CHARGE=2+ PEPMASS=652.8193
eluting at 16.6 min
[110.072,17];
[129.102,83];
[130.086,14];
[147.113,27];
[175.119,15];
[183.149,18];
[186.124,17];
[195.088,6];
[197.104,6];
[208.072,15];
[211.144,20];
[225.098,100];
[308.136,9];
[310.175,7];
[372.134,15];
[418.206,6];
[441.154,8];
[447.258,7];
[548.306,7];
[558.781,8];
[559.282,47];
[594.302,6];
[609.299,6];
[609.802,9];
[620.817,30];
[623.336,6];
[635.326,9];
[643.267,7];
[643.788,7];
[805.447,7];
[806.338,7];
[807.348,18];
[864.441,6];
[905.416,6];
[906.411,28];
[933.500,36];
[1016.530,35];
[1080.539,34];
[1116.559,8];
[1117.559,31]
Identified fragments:
| m/z | ion |
|---|---|
| 147.113 | y1 +K |
| 447.258 | y4 +SNV |
| 548.306 | y5 +T |
| 805.447 | y8 +GSI |
| 933.500 | y10 +GA |
| 1080.539 | y11 +M(+15.99) |
| 609.299 | y12²⁺ +H |
| 225.098 | b2 +SH |
| 372.134 | b3 +M(+15.99) |
| 129.102 | y1-H2O |
| 130.086 | y1-NH3 |
| 308.136 | b3-CH4SO |
| 197.104 | a2 |
| 620.817 | parent-CH4SO²⁺ |
| 110.072 | imm(H) |
| 609.802 | y12²⁺ 13C |
Candidate: SHM(+15.99)GAGSITSNVK
Confidence: very strong
Modifications: oxidation on M3
Precursor mass error: +3.8 ppm
Stretches of unproven order: G4-A5, G6-I8, S10-V12

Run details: Cleaved with trypsin.